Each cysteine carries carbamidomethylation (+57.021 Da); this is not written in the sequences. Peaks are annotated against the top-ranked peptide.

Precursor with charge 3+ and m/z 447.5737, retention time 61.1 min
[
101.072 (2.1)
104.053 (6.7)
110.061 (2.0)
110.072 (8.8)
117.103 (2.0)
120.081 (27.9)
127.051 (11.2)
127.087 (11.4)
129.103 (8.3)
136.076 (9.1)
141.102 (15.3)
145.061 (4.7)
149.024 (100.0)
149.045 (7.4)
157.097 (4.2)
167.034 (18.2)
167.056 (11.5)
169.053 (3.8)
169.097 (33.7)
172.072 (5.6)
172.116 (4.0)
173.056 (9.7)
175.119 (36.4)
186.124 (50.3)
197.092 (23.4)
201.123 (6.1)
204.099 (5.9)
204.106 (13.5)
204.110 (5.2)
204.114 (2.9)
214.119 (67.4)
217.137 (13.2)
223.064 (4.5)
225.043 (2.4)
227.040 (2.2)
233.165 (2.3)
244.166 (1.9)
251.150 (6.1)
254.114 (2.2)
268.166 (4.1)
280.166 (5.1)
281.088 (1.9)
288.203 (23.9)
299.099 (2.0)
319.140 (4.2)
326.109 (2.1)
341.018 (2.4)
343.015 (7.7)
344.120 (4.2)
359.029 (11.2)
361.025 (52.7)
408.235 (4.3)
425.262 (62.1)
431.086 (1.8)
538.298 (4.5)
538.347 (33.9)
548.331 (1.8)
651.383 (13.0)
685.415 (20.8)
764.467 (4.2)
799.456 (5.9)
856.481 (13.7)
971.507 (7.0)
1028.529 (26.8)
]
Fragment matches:
110.072 → imm(H)
120.081 → imm(F)
129.103 → int VG-CO
145.061 → int GD-CO
157.097 → int VG
172.072 → int GN
173.056 → int GD
175.119 → y1
186.124 → a2
197.092 → b2-NH3
214.119 → b2
251.150 → int IH
288.203 → y2
319.140 → int GNF
344.120 → int GDGN
408.235 → y3-NH3
425.262 → y3
538.347 → y4
685.415 → y5
799.456 → y6
856.481 → y7
971.507 → y8
1028.529 → y9
Interpretation: VNVGDGNFIHLR (almost certain)
PTMs: none
Share of listed intensity explained: 53%
Cleavages seen: 10 of 11
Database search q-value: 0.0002
Measured neutral mass: 1339.699 Da
Order not shown by the fragments: V1-N2

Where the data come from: enzyme=trypsin. Instrument | Q Exactive.